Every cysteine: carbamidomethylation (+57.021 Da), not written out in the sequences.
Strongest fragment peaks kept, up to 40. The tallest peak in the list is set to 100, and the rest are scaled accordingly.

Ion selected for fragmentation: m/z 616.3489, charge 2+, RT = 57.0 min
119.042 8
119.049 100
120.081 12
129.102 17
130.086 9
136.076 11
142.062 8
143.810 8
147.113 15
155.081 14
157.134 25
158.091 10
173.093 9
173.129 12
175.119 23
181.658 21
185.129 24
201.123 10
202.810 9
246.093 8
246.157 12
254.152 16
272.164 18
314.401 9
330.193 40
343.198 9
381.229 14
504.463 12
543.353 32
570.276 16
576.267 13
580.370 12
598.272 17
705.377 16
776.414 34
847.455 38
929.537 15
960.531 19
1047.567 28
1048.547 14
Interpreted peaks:
  147.113 y1 +K
  705.377 y6
  776.414 y7 +A
  847.455 y8 +A
  960.531 y9 +L
  1047.567 y10 +S
  185.129 b2 +IA
  272.164 b3 +S
  129.102 y1-H2O
  130.086 y1-NH3
  254.152 b3-H2O
  157.134 a2
  343.198 internal ASLA
Best candidate: IASLAALDDSKK
Estimated probability: 0.99
Modified residues: none | Chemical formula: C53H94N14O19 | Calculated monoisotopic mass: 1230.6820 Da | Precursor mass error: +1.0 ppm | Intensity explained: 36% | Taxon: Mycobacterium tuberculosis | Observed mass: 1230.683 Da | Stretches of unproven order: I1-A2, L7-K11

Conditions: Sampled organism(s): Mycobacterium tuberculosis H37Rv. The proteins were cleaved with trypsin. Spectra were acquired on Orbitrap Eclipse.